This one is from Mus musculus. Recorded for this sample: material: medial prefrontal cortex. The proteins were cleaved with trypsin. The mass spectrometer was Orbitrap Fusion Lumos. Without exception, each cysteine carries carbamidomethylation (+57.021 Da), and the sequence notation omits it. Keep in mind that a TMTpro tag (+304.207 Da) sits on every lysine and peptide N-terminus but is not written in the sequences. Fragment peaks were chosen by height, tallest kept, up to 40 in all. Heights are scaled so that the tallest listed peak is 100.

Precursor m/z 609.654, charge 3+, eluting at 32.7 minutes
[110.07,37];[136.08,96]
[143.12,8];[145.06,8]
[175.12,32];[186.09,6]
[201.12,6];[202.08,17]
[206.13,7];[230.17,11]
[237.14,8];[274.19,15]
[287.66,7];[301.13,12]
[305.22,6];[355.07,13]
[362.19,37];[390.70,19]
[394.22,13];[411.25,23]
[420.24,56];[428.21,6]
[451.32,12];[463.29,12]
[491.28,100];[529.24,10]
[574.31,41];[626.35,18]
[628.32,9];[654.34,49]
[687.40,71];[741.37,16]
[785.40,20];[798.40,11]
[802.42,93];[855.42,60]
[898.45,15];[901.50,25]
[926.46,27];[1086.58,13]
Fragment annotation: 110.07 immonium H, 136.08 immonium Y, 145.06 int. SG, 175.12 y1, 186.09 int. GGA, 202.08 int. SGG, 206.13 y3^2+, 237.14 int. HV, 274.19 y2, 287.66 y4^2+, 301.13 int. YH, 305.22 cleaved tag, 394.22 y3-17, 411.25 y3, 420.24 b1, 463.29 a2, 491.28 b2, 574.31 y4, 626.35 a3, 654.34 b3, 687.40 y5, 741.37 b4, 798.40 b5, 855.42 b6, 926.46 b7
Plausible peptides:
  DAYSGGAVNLYHVR at M+1, probable
Bond coverage: 12 of 13